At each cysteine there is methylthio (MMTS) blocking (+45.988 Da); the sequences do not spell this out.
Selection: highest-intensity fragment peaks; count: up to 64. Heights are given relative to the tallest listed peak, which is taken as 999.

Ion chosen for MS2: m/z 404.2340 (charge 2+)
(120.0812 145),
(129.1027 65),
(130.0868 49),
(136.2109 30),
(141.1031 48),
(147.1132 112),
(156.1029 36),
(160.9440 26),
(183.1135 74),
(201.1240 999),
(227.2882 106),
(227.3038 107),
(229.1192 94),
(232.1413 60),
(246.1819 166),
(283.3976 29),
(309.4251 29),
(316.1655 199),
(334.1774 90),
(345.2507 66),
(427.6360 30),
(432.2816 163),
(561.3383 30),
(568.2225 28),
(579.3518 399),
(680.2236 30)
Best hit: DLFSVVK
Certainty: 0.98
Other possibilities: -
Monoisotopic mass: 806.4538 Da; Mass error: -0.4 ppm; Explained intensity: 80%; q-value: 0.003; Observed mass: 806.453 Da; Order taken from the database: D1-L2
Peak assignments: 120.0812 = Imm-F | 129.1027 = y1-H2O | 130.0868 = y1-NH3 | 147.1132 = y1 | 201.1240 = a2 | 229.1192 = b2 | 246.1819 = y2 | 316.1655 = int(FSV-H2O) | 334.1774 = int(FSV) | 345.2507 = y3 | 432.2816 = y4 | 561.3383 = y5-H2O | 579.3518 = y5

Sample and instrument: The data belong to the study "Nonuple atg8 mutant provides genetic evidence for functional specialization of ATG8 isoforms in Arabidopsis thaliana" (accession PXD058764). This sample is of Arabidopsis thaliana origin. Sample conditions: strain: Col-0; material: seedlings, 7-day-old; extract: streptavidin pull-down of biotinylated proteins, on-bead trypsin digest. Peptides were produced with trypsin as the protease. How were the spectra acquired? On Orbitrap Exploris 480, using HCD.